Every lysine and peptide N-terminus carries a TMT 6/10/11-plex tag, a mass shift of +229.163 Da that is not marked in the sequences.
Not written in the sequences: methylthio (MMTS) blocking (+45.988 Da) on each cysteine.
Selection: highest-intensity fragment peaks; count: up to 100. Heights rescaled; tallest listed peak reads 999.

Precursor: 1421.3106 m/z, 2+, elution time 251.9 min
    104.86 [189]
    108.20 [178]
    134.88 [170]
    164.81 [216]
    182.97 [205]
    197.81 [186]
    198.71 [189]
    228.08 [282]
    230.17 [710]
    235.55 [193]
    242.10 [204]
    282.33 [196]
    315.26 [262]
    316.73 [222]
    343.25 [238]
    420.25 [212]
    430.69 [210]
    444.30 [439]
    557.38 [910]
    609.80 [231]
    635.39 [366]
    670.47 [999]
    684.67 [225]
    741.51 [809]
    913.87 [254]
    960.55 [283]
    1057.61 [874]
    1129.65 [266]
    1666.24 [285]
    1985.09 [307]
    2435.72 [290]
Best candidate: LTLLAPLNSVFEEGAPPIDASTK
Certainty: probable
Mods: only the fixed ones
Molecular formula: C124[13C]8H215N27[15N]2O39
Explained intensity: 56%
Cleavages seen: 8 of 22
Protein match: Transforming growth factor-beta-induced protein ig-h3 (TGFBI, A0A5F9D1L2)
Location: 439-461
Organism: Oryctolagus cuniculus
Observed mass: 2840.607 Da
Marked peaks:
- 670.47: b4
- 557.38: b3
- 1057.61: y8
- 741.51: b5
- 230.17: tag ion
- 444.30: b2
- 635.39: y4
- 960.55: y7
- 315.26: a1
- 343.25: b1

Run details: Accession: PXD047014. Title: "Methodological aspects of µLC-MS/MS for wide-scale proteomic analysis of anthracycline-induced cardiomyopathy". The sample was obtained from Oryctolagus cuniculus. Sample details: strain: New Zealand White; material: left ventricular myocardium; tmt channels: daunorubicin-treated and saline control, 3 animals each. The protease here was trypsin. Acquisition: HCD on Q Exactive.